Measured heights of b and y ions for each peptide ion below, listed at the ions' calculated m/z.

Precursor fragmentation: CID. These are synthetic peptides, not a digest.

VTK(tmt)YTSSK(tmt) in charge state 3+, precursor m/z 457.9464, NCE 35
(721.445, 64) [b4]  (651.387, 205) [y4]  (636.882, 13) [y7 2+]
(586.358, 256) [y6 2+]  (558.381, 166) [b3]  (550.340, 999) [y3]
(498.782, 26) [b7 2+]  (463.308, 205) [y2]  (411.750, 410) [b5 2+]
(407.729, 115) [y5 2+]  (376.276, 205) [y1]  (361.226, 102) [b4 2+]
(326.197, 51) [y4 2+]  (275.674, 26) [y3 2+]  (201.123, 51) [b2]
(188.642, 13) [y1 2+]

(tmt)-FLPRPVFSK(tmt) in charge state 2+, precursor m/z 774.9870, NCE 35
(1173.698, 250) [b8]  (1172.735, 285) [y8]  (1086.666, 107) [b7]
(1059.651, 714) [y7]  (962.598, 71) [y6]  (939.598, 107) [b6]
(840.529, 71) [b5]  (806.497, 999) [y5]  (743.477, 963) [b4]
(709.445, 178) [y4]  (610.376, 392) [y3]  (587.375, 285) [b3]
(543.837, 107) [b7 2+]  (530.329, 321) [y7 2+]  (490.323, 749) [b2]
(463.308, 214) [y2]  (420.768, 71) [b5 2+]  (377.239, 856) [b1]
(376.276, 856) [y1]  (372.242, 36) [b4 2+]

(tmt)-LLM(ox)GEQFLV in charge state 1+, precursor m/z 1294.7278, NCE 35
(1177.649, 999) [b8]  (1064.565, 549) [b7]  (952.481, 40) [y8]
(917.496, 260) [b6]  (789.438, 190) [b5]  (660.395, 20) [b4]
(603.374, 60) [b3]  (456.338, 80) [b2]

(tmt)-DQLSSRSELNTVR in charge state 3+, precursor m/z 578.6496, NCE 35
(818.437, 187) [y7]  (780.415, 510) [b12 2+]  (760.404, 31) [b5]
(731.405, 333) [y6]  (730.881, 364) [b11 2+]  (695.376, 999) [y12 2+]
(680.357, 270) [b10 2+]  (673.372, 104) [b4]  (631.347, 42) [y11 2+]
(623.335, 135) [b9 2+]  (602.362, 239) [y5]  (586.340, 114) [b3]
(566.793, 395) [b8 2+]  (531.289, 52) [y9 2+]  (502.272, 52) [b7 2+]
(489.278, 83) [y4]  (487.773, 94) [y8 2+]  (473.256, 146) [b2]
(458.756, 156) [b6 2+]  (375.235, 31) [y3]  (345.197, 333) [b1]
(274.187, 31) [y2]  (175.119, 104) [y1]

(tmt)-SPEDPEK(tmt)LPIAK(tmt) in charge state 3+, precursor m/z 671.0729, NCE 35
(884.420, 20) [b6]  (848.008, 80) [y11 2+]  (818.472, 10) [b11 2+]
(782.953, 20) [b10 2+]  (770.534, 30) [y5]  (734.961, 20) [y9 2+]
(726.411, 10) [b9 2+]  (677.447, 999) [y8 2+]  (658.325, 340) [b4]
(657.450, 100) [y4]  (621.343, 40) [b7 2+]  (564.399, 50) [y6 2+]
(560.397, 10) [y3]  (543.298, 20) [b3]  (447.313, 30) [y2]
(376.276, 20) [y1]  (317.202, 40) [b1]

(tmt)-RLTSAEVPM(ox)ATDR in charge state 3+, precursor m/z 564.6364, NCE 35
(986.583, 182) [b7]  (887.515, 91) [b6]  (759.395, 363) [b12 2+]
(706.319, 454) [y6]  (493.795, 999) [b7 2+]  (462.231, 91) [y4]
(444.261, 908) [b6 2+]  (353.663, 363) [y6 2+]  (175.119, 91) [y1]

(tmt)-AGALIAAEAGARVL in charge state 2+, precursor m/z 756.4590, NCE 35
(1281.748, 37) [b12]  (1211.711, 207) [y13]  (1154.689, 37) [y12]
(1125.646, 24) [b11]  (1083.652, 73) [y11]  (1054.609, 183) [b10]
(997.588, 122) [b9]  (970.568, 122) [y10]  (926.551, 329) [b8]
(857.484, 110) [y9]  (797.508, 183) [b7]  (786.447, 134) [y8]
(726.471, 402) [b6]  (715.410, 207) [y7]  (690.912, 767) [b13 2+]
(655.434, 329) [b5]  (641.377, 999) [b12 2+]  (606.359, 122) [y13 2+]
(586.367, 609) [y6]  (577.848, 97) [y12 2+]  (542.350, 171) [b4]
(515.330, 73) [y5]  (485.788, 37) [y10 2+]  (458.309, 49) [y4]
(429.266, 122) [b3]  (393.727, 24) [y8 2+]  (387.271, 24) [y3]
(358.229, 49) [b2]  (301.207, 122) [b1]  (231.170, 24) [y2]

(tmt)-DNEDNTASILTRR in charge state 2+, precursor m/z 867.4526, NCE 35
(1559.786, 170) [b12]  (1403.685, 10) [b11]  (1389.708, 40) [y12]
(1302.637, 20) [b10]  (1189.553, 10) [b9]  (1146.623, 50) [y10]
(1076.469, 10) [b8]  (1031.596, 330) [y9]  (989.437, 30) [b7]
(918.400, 10) [b6]  (917.553, 20) [y8]  (817.353, 60) [b5]
(816.505, 20) [y7]  (780.397, 230) [b12 2+]  (745.468, 10) [y6]
(703.310, 549) [b4]  (695.358, 999) [y12 2+]  (588.283, 80) [b3]
(573.815, 30) [y10 2+]  (516.301, 90) [y9 2+]  (459.240, 30) [b2]
(345.197, 60) [b1]

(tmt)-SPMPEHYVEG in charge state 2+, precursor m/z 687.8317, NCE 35
(1071.513, 20) [b7]  (1058.461, 20) [y9]  (908.450, 120) [b6]
(830.368, 40) [y7]  (771.391, 160) [b5]  (650.316, 819) [b9 2+]
(642.348, 20) [b4]  (604.273, 40) [y5]  (585.794, 480) [b8 2+]
(545.295, 110) [b3]  (536.260, 999) [b7 2+]  (529.734, 10) [y9 2+]
(467.214, 10) [y4]  (454.729, 629) [b6 2+]  (317.202, 20) [b1]

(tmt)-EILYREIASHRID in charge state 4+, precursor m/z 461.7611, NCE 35
(743.412, 20) [y12 2+]  (721.404, 30) [b10 2+]  (698.358, 50) [y6]
(686.870, 50) [y11 2+]  (652.874, 490) [b9 2+]  (630.328, 230) [y10 2+]
(627.321, 270) [y5]  (609.358, 999) [b8 2+]  (585.381, 70) [b3]
(573.840, 939) [b7 2+]  (571.000, 40) [b12 3+]  (548.797, 20) [y9 2+]
(540.289, 340) [y4]  (533.305, 440) [b11 3+]  (517.298, 749) [b6 2+]
(495.944, 90) [y12 3+]  (481.272, 40) [b10 3+]  (472.297, 350) [b2]
(470.746, 30) [y8 2+]  (452.776, 360) [b5 2+]  (420.555, 40) [y10 3+]
(406.225, 100) [y7 2+]  (403.230, 290) [y3]  (359.213, 110) [b1]
(349.683, 60) [y6 2+]  (314.164, 190) [y5 2+]  (270.648, 250) [y4 2+]
(247.129, 30) [y2]  (233.458, 20) [y6 3+]

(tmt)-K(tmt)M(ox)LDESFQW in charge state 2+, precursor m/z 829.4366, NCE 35
(1325.718, 77) [b7]  (962.575, 77) [b4]  (727.392, 999) [b8 2+]
(696.299, 384) [y5]  (663.362, 154) [b7 2+]  (589.828, 77) [b6 2+]
(587.428, 38) [b1]  (546.312, 77) [b5 2+]  (481.791, 192) [b4 2+]

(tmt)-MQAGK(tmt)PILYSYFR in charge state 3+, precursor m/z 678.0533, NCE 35
(1058.567, 824) [y8]  (974.586, 70) [b5]  (961.514, 35) [y7]
(929.521, 403) [b12 2+]  (855.986, 456) [b11 2+]  (848.430, 350) [y6]
(836.475, 789) [y12 2+]  (774.455, 736) [b10 2+]  (772.445, 526) [y11 2+]
(736.927, 263) [y10 2+]  (735.346, 263) [y5]  (730.939, 579) [b9 2+]
(708.416, 140) [y9 2+]  (649.407, 789) [b8 2+]  (617.328, 210) [b4]
(592.865, 683) [b7 2+]  (572.283, 158) [y4]  (560.306, 158) [b3]
(536.323, 88) [b6 2+]  (489.269, 315) [b2]  (487.797, 999) [b5 2+]
(485.251, 53) [y3]  (361.211, 263) [b1]  (322.187, 35) [y2]